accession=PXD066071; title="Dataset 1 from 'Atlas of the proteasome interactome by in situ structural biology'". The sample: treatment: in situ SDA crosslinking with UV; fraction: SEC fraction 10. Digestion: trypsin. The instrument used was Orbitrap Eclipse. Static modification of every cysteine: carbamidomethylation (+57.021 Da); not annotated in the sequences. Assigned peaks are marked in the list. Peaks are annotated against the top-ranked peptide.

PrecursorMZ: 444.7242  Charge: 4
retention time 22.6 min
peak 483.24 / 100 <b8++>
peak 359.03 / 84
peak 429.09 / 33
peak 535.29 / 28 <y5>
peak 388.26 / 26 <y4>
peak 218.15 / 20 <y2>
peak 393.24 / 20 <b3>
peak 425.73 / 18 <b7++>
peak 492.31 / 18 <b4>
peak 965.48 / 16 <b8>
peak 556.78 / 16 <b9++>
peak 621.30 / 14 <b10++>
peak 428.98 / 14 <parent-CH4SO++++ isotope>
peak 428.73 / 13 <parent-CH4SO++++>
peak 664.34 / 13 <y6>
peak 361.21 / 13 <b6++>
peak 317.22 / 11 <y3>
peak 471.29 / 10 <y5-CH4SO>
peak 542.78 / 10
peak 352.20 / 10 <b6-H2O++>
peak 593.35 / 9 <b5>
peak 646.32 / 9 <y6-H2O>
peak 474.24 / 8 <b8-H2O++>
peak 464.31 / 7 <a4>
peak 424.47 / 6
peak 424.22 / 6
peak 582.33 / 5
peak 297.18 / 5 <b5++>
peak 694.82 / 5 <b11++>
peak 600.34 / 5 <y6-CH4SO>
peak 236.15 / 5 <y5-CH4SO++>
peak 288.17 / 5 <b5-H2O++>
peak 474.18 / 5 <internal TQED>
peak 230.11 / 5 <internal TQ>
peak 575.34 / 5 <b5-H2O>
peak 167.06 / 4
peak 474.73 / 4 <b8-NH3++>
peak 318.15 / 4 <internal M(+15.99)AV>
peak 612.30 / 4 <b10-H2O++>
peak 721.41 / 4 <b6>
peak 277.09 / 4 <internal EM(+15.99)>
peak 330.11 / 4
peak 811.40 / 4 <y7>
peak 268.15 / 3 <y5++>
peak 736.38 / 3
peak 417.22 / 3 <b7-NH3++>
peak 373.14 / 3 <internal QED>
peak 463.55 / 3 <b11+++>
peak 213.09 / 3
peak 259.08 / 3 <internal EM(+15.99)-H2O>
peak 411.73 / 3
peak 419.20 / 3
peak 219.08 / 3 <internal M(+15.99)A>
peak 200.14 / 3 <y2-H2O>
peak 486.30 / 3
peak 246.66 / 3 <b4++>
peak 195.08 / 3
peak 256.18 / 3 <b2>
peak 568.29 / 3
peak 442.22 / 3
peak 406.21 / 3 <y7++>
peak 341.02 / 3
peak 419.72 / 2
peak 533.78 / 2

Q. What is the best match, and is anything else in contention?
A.
#1 RVHVTQEDFEM(+15.99)AVAK, probability 99%